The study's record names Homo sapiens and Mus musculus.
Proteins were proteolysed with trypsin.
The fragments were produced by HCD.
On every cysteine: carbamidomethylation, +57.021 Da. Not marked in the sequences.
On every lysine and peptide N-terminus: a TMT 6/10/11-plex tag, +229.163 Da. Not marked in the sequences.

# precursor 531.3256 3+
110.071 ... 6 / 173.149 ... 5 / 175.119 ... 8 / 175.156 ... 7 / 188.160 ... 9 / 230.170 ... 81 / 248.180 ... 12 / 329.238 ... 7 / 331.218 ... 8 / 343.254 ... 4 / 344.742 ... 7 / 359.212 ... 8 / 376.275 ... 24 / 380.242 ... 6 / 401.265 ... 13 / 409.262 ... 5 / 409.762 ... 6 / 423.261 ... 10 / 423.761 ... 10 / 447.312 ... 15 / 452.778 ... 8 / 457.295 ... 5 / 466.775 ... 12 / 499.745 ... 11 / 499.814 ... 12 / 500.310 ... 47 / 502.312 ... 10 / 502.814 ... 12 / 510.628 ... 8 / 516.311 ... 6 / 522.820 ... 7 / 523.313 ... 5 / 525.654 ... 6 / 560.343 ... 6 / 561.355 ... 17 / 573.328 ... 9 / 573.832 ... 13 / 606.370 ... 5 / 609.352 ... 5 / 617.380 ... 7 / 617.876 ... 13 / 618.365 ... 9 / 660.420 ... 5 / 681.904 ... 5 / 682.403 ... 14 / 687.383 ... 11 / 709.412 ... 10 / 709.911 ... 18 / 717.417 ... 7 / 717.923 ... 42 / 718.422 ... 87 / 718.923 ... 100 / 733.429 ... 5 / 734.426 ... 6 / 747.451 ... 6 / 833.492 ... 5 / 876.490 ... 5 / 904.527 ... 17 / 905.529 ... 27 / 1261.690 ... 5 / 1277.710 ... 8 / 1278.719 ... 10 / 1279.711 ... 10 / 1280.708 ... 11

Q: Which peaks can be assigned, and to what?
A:
376.275,y1 +K
447.312,y2 +A
561.355,y3 +N
660.420,y4 +V
747.451,y5 +S
876.490,y6 +E
617.380,y7^2+ +K
359.212,b1 +E
423.261,b3^2+ +KE
466.775,b4^2+ +S
516.311,b5^2+ +V
573.328,b6^2+ +N
331.218,a1
525.654,precursor-NH3^3+
230.170,cleaved tag
423.761,b3^2+ 13C
573.832,b6^2+ 13C

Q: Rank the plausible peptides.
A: EKESVNAK (prob. 99%)

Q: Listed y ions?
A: y1, y2, y3, y4, y5, y6 and y7.

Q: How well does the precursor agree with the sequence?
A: m/z calculated: 531.3256. Resulting error: 0.0 ppm.